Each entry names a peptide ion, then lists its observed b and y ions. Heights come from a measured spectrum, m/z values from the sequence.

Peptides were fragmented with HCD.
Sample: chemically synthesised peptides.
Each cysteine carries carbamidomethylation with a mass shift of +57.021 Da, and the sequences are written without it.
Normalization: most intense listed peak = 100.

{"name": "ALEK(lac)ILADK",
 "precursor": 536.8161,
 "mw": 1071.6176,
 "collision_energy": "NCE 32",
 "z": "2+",
 "Mz": [147.113,185.128,262.140,314.171,333.177,406.250,444.755,446.261,463.763,501.298,514.287,559.345,627.371,740.455,759.461,811.492,888.504,926.519,1001.588],
 "intensity": [71.2,76.4,38.4,9.4,59.9,1.6,13.2,60.6,1.7,23.3,23.4,57.9,9.5,0.5,73.5,3.1,100.0,1.2,0.4],
 "assignment": ["y_1","b_2","y_2","b_3","y_3","b_7^2","y_7^2","y_4","b_8^2","y_8^2","b_4","y_5","b_5","b_6","y_6","b_7","y_7","b_8","y_8"]}

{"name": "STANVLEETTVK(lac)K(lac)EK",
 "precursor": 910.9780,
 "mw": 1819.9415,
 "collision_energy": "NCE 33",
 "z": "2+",
 "Mz": [147.113,189.087,374.167,473.235,476.271,676.388,775.456,876.504,977.551,1106.594,1235.637,1348.721,1447.789],
 "intensity": [39.4,18.8,46.3,44.1,56.8,72.6,17.9,26.9,37.9,42.9,84.7,100.0,12.6],
 "assignment": ["y_1","b_2","b_4","b_5","y_3","y_4","y_5","y_6","y_7","y_8","y_9","y_10","y_11"]}

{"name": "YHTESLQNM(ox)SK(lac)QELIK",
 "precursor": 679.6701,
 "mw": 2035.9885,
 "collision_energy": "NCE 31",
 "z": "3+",
 "Mz": [147.113,260.197,301.130,315.695,366.172,373.281,402.177,415.753,459.269,487.222,502.324,531.220,532.786,560.740,589.808,618.252,630.382,653.837,704.314,710.379,731.336,830.498,832.865,859.394,917.530,973.437,1064.566,1120.473,1178.609,1207.505,1306.667],
 "intensity": [100.0,46.8,75.5,1.1,6.8,12.7,13.9,2.2,4.4,12.6,28.9,12.1,4.8,8.5,12.0,38.6,32.6,2.9,5.9,2.5,39.6,32.1,5.6,44.9,73.6,26.9,9.5,5.8,17.0,1.6,1.3],
 "assignment": ["y_1","y_2","b_2","y_5^2","b_6^2","y_3","b_3","y_6^2","y_7^2","b_8^2","y_4","b_4","y_8^2","b_9^2","y_9^2","b_5","y_5","y_10^2","b_11^2","y_11^2","b_6","y_6","b_13^2","b_7","y_7","b_8","y_8","b_9","y_9","b_10","y_10"]}

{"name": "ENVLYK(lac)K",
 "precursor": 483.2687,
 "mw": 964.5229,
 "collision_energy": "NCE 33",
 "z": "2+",
 "Mz": [147.113,244.093,312.192,343.161,347.229,456.245,510.292,623.376,722.445,836.488],
 "intensity": [21.9,41.3,2.3,7.2,82.6,0.8,100.0,72.5,22.0,2.1],
 "assignment": ["y_1","b_2","y_4^2","b_3","y_2","b_4","y_3","y_4","y_5","y_6"]}

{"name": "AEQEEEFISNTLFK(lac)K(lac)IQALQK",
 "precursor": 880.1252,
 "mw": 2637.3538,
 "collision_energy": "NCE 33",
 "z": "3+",
 "Mz": [147.113,201.087,275.171,329.146,388.255,458.188,459.293,550.837,587.231,587.351,624.372,700.435,716.273,863.342,900.551,976.426,1100.667,1247.736,1278.548,1360.820,1538.701,1662.943],
 "intensity": [48.0,36.4,36.5,32.4,32.6,15.9,84.4,13.6,19.9,79.9,9.5,91.6,18.8,38.0,98.5,36.4,68.8,100.0,16.5,20.0,5.0,14.6],
 "assignment": ["y_1","b_2","y_2","b_3","y_3","b_4","y_4","y_8^2","b_5","y_5","y_9^2","y_6","b_6","b_7","y_7","b_8","y_8","y_9","b_11","y_10","b_13","y_13"]}

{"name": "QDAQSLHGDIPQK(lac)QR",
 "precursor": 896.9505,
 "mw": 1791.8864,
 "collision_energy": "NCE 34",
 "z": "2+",
 "Mz": [175.119,244.093,303.178,315.130,503.294,530.221,575.802,631.352,632.344,643.305,675.860,728.405,775.408,780.363,837.385,841.489,952.412,956.516,1013.537,1065.496,1150.596,1263.680,1350.712],
 "intensity": [51.6,14.6,10.0,23.0,8.0,8.2,28.1,4.1,6.8,4.8,4.9,100.0,12.8,9.0,6.4,70.8,5.9,15.3,87.5,10.3,85.3,20.5,31.0],
 "assignment": ["y_1","b_2","y_2","b_3","y_3","b_5","y_9^2","y_4","y_10^2","b_6","y_11^2","y_5","y_13^2","b_7","b_8","y_6","b_9","y_7","y_8","b_10","y_9","y_10","y_11"]}

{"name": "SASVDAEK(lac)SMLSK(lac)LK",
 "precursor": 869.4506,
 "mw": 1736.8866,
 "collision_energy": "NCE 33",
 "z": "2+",
 "Mz": [147.113,159.076,246.108,260.197,460.313,547.345,739.856,790.416,878.502,1078.618,1207.660,1278.697,1393.724],
 "intensity": [72.3,100.0,36.5,20.9,29.3,42.0,20.0,34.2,87.7,51.7,41.4,22.4,81.2],
 "assignment": ["y_1","b_2","b_3","y_2","y_3","y_4","b_13^2","y_13^2","y_7","y_8","y_9","y_10","y_11"]}

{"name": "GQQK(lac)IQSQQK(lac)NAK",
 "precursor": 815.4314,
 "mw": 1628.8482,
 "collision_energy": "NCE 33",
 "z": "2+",
 "Mz": [147.113,186.087,218.150,314.146,332.193,514.262,532.309,627.346,660.367,788.426,875.458,1003.517,1116.601,1316.717,1444.775],
 "intensity": [15.2,40.2,13.0,42.6,30.6,65.0,42.5,17.8,22.5,21.7,87.3,100.0,87.6,38.0,9.6],
 "assignment": ["y_1","b_2","y_2","b_3","y_3","b_4","y_4","b_5","y_5","y_6","y_7","y_8","y_9","y_10","y_11"]}